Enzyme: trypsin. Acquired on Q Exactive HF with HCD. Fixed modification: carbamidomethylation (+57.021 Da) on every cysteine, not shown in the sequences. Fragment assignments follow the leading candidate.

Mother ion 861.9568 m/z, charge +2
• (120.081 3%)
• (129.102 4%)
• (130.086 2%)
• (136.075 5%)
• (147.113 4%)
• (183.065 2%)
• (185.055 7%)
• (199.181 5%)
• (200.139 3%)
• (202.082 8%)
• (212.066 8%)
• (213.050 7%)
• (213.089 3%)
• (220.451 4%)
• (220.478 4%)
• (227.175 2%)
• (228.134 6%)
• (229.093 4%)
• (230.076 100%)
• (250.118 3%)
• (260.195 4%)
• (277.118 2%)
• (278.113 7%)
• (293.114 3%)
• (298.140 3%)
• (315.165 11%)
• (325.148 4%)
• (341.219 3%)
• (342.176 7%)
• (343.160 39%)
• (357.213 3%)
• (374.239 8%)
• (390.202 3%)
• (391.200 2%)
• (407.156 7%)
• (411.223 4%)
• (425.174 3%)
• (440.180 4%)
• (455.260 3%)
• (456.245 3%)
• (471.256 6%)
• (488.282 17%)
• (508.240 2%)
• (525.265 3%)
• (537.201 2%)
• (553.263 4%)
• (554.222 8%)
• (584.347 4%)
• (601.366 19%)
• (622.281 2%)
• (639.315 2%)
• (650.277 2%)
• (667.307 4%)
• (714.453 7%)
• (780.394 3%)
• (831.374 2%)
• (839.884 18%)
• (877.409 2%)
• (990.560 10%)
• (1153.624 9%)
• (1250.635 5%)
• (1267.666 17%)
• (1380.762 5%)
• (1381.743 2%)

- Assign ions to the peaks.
  imm. F = 120.081 | y1-H2O = 129.102 | y1-NH3 = 130.086 | imm. Y = 136.075 | y1 = 147.113 | int. LI-CO = 199.181 | int. NL-CO = 200.139 | a2 = 202.082 | b2-H2O = 212.066 | b2-NH3 = 213.050 | int. LI = 227.175 | int. NL = 228.134 | int. NN = 229.093 | b2 = 230.076 | int. NY-CO = 250.118 | y2 = 260.195 | int. EF = 277.118 | int. NY = 278.113 | int. YE = 293.114 | a3 = 315.165 | b3-H2O = 325.148 | int. NLI = 341.219 | int. LNN = 342.176 | b3 = 343.160 | y3-NH3 = 357.213 | y3 = 374.239 | int. EFI = 390.202 | int. INY = 391.200 | int. NYE = 407.156 | int. YEF = 440.180 | int. NLIN = 455.260 | b4 = 456.245 | y4-NH3 = 471.256 | y4 = 488.282 | b5-NH3 = 553.263 | int. NYEF = 554.222 | y5 = 601.366 | y6 = 714.453 | y8 = 990.560 | y9 = 1153.624 | y10-NH3 = 1250.635 | y10 = 1267.666 | y11 = 1380.762

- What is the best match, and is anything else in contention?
  DNLINYEFILNNLK
P(correct): 99%
Next best: n/a